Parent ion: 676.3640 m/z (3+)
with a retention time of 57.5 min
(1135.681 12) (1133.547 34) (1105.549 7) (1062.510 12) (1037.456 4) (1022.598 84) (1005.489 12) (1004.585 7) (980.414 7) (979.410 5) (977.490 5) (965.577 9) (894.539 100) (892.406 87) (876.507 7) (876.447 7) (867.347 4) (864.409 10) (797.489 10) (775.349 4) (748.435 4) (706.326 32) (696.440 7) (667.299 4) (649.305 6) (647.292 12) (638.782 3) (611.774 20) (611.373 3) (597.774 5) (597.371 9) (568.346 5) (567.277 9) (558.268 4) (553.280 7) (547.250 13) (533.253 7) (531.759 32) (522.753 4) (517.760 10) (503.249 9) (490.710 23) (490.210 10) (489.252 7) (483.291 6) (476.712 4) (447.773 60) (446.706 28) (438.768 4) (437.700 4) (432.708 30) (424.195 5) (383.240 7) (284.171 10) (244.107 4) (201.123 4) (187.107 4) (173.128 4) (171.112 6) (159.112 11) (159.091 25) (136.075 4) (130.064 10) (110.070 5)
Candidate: QRGGSYGWIGAPTVTIVHK
Reliability: 98%
Mods: none
Molecular formula: C92H143N27O25
Calculated monoisotopic mass: 2026.0748 Da
Matched intensity: 75%
Measured neutral mass: 2026.070 Da
Residues the ladder does not order: Q1-Y6, T15-I16, H18-K19
Assignments:
mz,ion
284.17,y2+
383.24,y3+
597.37,y5+
696.44,y6+
797.49,y7+
894.54,y8+
447.77,y8++
965.58,y9+
483.29,y9++
1022.60,y10+
1135.68,y11+
568.35,y11++
649.31,b6+
706.33,b7+
892.41,b8+
446.71,b8++
1005.49,b9+
503.25,b9++
1062.51,b10+
531.76,b10++
1133.55,b11+
567.28,b11++
438.77,y8-H2O++
1004.59,y10-H2O+
437.70,b8-H2O++
522.75,b10-H2O++
558.27,b11-H2O++
864.41,a8+
977.49,a9+
1105.55,a11+
171.11,IG internal
173.13,TV-CO internal
201.12,TV internal
244.11,GW internal
611.37,PTVTIV internal
110.07,Imm-H
136.08,Imm-Y
159.09,Imm-W

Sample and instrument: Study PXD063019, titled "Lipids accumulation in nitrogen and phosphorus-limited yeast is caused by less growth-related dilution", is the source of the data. The study's record names Yarrowia lipolytica and Rhodotorula toruloides. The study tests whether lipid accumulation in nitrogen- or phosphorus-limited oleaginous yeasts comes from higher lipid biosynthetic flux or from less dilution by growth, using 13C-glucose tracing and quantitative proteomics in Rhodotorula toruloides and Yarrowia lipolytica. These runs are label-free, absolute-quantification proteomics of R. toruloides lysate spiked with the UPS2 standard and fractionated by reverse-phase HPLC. Sample details: strain: IFO0880; material: cells; method: label-free data-dependent acquisition, Orbitrap Fusion Lumos. Protease for the digest: trypsin. The data were collected using HCD fragmentation.